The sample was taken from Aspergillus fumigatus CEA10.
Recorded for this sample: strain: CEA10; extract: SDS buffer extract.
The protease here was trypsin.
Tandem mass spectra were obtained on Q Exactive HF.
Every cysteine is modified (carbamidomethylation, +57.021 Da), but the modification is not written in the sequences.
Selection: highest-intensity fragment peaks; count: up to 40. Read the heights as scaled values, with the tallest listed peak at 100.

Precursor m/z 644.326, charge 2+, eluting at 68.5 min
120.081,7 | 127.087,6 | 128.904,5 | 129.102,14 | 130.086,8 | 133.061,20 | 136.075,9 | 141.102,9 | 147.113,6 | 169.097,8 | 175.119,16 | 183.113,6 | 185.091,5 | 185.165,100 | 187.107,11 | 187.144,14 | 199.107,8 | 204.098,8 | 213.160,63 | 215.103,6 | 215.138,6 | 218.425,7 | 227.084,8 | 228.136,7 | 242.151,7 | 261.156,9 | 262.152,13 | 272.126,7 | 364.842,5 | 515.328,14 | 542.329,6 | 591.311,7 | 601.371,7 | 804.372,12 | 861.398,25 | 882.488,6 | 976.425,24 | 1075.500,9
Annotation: 147.113 = y1 +K, 261.156 = y2 +N, 804.372 = y7, 861.398 = y8 +G, 976.425 = y9 +D, 1075.500 = y10 +V, 213.160 = b2 +VL, 129.102 = y1-H2O, 130.086 = y1-NH3, 185.165 = a2, 185.091 = PS internal, 187.107 = VD-CO internal, 215.103 = VD internal, 272.126 = VDG internal
Ranked matches:
1) VLVDGPSTEENK - 99%
Matched intensity: 59%
Bonds covered: 6 of 11
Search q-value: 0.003
Protein: KOW domain-containing protein (KXV57_000914, A0A229WMQ4)
Protein positions: 43-54
Precursor neutral mass: 1286.637 Da
Stretches of unproven order: V1-L2, P6-E10